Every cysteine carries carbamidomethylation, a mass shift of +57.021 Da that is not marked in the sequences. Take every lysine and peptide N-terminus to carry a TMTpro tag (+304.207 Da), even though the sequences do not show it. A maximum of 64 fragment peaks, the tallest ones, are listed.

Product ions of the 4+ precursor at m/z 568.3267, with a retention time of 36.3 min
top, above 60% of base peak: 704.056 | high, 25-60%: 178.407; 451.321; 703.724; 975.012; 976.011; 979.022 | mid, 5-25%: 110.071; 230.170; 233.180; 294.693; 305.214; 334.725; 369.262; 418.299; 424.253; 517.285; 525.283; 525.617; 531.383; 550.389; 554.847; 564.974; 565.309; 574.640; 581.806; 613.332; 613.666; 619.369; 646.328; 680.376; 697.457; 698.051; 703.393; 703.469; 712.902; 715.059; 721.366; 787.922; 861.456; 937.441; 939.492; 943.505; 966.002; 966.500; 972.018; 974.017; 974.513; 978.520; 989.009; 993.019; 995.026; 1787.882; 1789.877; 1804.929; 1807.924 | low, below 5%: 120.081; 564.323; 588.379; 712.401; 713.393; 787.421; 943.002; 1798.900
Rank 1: unassigned
Precursor neutral mass: 2269.278 Da

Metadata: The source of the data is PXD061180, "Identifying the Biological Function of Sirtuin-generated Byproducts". Sample from Homo sapiens. Experimental condition: strain: HCT116; material: cell lysate; extract: soluble fraction after 48-58 °C heat gradient; multiplexed treatments: water control, O-acetyl-ADP-ribose, ADP-ribose, nicotinamide, NAD, AMP (1 mM each). Digest: trypsin. Acquisition details: instrument Orbitrap Fusion Lumos, fragmentation HCD.